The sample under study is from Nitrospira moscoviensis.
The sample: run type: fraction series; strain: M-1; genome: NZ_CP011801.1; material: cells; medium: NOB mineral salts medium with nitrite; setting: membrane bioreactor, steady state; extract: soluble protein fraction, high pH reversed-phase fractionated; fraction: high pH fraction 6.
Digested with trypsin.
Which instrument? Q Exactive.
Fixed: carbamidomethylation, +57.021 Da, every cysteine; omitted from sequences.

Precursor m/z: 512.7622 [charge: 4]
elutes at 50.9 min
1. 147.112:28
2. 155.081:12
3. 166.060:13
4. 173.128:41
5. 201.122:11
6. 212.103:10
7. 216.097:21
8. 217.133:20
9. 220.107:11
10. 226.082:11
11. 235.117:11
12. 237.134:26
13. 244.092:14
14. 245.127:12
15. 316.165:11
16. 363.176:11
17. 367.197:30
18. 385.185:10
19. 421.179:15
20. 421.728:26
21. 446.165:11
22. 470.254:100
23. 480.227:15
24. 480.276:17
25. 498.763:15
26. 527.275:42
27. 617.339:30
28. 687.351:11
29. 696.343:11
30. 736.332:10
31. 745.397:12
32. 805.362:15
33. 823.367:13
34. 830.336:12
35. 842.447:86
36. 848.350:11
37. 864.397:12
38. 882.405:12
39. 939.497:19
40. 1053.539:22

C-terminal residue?
Lysine, K.

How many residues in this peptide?
Its length is 19 residues.

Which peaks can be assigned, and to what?
y1 at 147.11; y3 at 367.20; y4 at 480.28; y5 at 617.34; y6 at 745.40; y7 at 842.45; y7²⁺ at 421.73; y8 at 939.50; y8²⁺ at 470.25; y9²⁺ at 498.76; y10 at 1053.54; y10²⁺ at 527.28; b2 at 244.09; b8 at 882.41; b2-H2O at 226.08; b8-H2O at 864.40; a2 at 216.10; int. GP at 155.08; int. SI-CO at 173.13; int. SI at 201.12; int. GGP at 212.10; int. PF-CO at 217.13; int. HP at 235.12; int. VH at 237.13; int. PF at 245.13; int. PFA at 316.17; int. PQH at 363.18; int. PQHLGY at 696.34

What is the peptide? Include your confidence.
{"NEVHPFASIGGPPQHLGYK": 0.99}